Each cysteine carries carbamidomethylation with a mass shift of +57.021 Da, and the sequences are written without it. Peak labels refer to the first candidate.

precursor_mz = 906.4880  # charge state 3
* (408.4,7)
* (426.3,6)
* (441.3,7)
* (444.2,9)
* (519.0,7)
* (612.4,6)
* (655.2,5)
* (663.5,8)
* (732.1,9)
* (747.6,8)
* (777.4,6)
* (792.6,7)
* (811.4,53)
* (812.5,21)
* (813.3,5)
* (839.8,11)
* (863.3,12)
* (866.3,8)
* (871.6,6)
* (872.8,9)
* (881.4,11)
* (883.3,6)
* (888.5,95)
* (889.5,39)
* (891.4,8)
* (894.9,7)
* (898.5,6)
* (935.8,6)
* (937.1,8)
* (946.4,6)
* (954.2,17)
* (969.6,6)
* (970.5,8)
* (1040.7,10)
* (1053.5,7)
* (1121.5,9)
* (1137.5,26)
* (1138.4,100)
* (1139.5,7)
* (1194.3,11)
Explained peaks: {"y8": 811.4, "y24^2": 1137.5, "y8 iso1": 812.5, "b21^2": 954.2, "y9-NH3": 881.4, "b18^2": 839.8, "y25^2 or b26^2": 1194.3, "y11": 1040.7, "b25-H2O^2 or b25-NH3^2": 1121.5, "b16^2": 732.1, "b5": 444.2, "y16^2": 747.6, "y22^2": 1053.5, "y4-H2O": 441.3, "y10": 969.6, "y9": 898.5, "b5-H2O": 426.3}
Best hit: AATSLPAPVESKAPAASQAASPPASQPSK
Conf.: fairly high, 90%
Modifications: none
Calculated mass: 2716.4032 Da
Error: +14.3 ppm
Intensity explained: 38%
Cleavages seen: 8 of 28
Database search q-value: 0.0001
Stretches of unproven order: A1-L5, P6-A7, P8-A13, P14-A16, S17-Q18, P22-K29

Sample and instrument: Conditions of this sample: organism: Azotobacter chroococcum; strain: NCIMB 8003; material: cells. The proteins were cleaved with trypsin. Run on Orbitrap Fusion, fragmented with CID. The fragment scans are low resolution (about ±0.5 m/z).